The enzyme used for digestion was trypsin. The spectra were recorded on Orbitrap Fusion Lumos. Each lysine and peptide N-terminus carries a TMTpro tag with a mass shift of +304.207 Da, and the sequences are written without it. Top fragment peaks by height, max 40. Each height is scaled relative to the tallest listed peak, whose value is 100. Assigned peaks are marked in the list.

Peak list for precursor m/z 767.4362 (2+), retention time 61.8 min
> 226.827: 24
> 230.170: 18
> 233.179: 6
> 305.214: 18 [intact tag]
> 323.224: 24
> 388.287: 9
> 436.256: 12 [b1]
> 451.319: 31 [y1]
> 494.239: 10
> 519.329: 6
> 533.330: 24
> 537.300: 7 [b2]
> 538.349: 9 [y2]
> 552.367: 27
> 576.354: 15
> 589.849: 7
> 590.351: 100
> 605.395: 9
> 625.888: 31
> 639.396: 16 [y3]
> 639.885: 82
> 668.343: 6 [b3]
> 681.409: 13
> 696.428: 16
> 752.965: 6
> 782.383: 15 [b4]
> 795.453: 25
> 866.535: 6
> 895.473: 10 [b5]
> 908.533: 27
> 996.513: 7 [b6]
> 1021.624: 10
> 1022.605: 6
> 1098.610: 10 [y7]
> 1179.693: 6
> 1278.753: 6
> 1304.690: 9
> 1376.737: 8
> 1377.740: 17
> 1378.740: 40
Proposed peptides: {"MTMNITSK": "99%"}
Modified residues: only the fixed ones | Chemical formula: C53[13C]14H118N12[15N]4O19S2 | Calculated monoisotopic mass: 1532.8552 Da | Precursor mass error: +1.7 ppm | Share of listed intensity explained: 19% | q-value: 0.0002 | Residues whose order the peaks leave open: none